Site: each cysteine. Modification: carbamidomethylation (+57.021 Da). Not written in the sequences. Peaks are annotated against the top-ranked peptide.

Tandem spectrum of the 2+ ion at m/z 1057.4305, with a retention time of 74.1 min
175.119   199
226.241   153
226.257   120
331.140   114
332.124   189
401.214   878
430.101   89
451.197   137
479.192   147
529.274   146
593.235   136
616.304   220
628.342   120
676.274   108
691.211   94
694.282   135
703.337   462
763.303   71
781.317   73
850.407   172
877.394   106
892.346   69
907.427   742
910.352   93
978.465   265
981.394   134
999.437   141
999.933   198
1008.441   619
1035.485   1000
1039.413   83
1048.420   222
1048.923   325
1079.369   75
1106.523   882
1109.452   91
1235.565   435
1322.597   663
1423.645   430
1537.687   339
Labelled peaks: 175.119: y1 +R, 401.214: y3 +PE, 529.274: y4 +Q, 616.304: y5 +S, 703.337: y6 +S, 850.407: y7 +F, 907.427: y8 +G, 978.465: y9 +A, 1035.485: y10 +G, 1106.523: y11 +A, 1235.565: y12 +E, 1322.597: y13 +S, 1423.645: y14 +T, 1537.687: y15 +N, 430.101: b3 +FDS(+79.97), 691.211: b5 +FN, 1079.369: b9, 877.394: y17-H3PO4²⁺, 332.124: b3-H3PO4, 479.192: b4-H3PO4, 593.235: b5-H3PO4, 694.282: b6-H3PO4, 781.317: b7-H3PO4, 910.352: b8-H3PO4, 981.394: b9-H3PO4, 1109.452: b11-H3PO4, 1008.441: precursor-H3PO4²⁺, 1048.420: precursor-H2O²⁺, 1048.923: precursor-NH3²⁺
Match: FDS(+79.97)FNTSEAGAGFSSQPER
Conf.: 0.99
Next best: none close
Formula: C87H125N24O36P
Precursor error: +1.8 ppm
Intensity explained: 88%
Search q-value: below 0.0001
Order not shown by the fragments: F1-S3, P17-E18

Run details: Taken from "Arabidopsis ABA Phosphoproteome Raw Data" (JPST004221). Source species: Arabidopsis thaliana. Proteins were digested with trypsin. Data were collected with HCD fragmentation on Q Exactive.